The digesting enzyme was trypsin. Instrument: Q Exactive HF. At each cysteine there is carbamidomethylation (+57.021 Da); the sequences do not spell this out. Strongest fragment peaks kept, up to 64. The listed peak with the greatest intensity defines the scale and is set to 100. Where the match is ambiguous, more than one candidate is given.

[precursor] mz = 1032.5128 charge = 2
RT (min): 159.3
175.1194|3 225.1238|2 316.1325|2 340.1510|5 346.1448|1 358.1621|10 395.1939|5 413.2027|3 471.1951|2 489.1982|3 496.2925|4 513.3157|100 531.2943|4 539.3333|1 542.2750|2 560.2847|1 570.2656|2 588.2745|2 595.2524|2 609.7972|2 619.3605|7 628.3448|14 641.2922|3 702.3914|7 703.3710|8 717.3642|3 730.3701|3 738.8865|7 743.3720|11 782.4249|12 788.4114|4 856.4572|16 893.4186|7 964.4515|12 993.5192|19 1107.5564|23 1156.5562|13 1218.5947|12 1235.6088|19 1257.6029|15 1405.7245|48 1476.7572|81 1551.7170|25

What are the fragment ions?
{"y1": 175.1194, "b2-H2O": 225.1238, "b3-H2O": 340.1510, "internal-DMV": 346.1448, "b3": 358.1621, "b4-H2O": 471.1951, "b4": 489.1982, "y4-NH3": 496.2925, "y4": 513.3157, "b5-H2O": 570.2656, "b5": 588.2745, "y10-NH3(2+)": 609.7972, "y5": 628.3448, "b6-H2O": 641.2922, "y12(2+)": 703.3710, "y13-NH3(2+)": 730.3701, "y13(2+)": 738.8865, "y6": 743.3720, "y14(2+)": 788.4114, "y7": 856.4572, "y8": 993.5192, "y9": 1107.5564, "y10-NH3": 1218.5947, "y10": 1235.6088, "y12": 1405.7245, "y13": 1476.7572, "b14": 1551.7170}

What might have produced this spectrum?
  ELDMVAGLQNHIDDPQLR	99%

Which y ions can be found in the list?
y1, y4, y5, y6, y7, y8, y9, y10, y12, y13 and y14.

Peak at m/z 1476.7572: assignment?
Peak at m/z 1476.7572, assigned y13: the last 13 residues (AGLQNHIDDPQLR), charge 1+.

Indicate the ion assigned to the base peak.
m/z 513.3157 corresponds to y4, i.e. the last 4 residues (PQLR), charge 1+.

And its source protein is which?
Alpha-1,4 glucan phosphorylase (BN1205_094750, A0A125YFU7, Toxoplasma gondii), residues 562 to 579.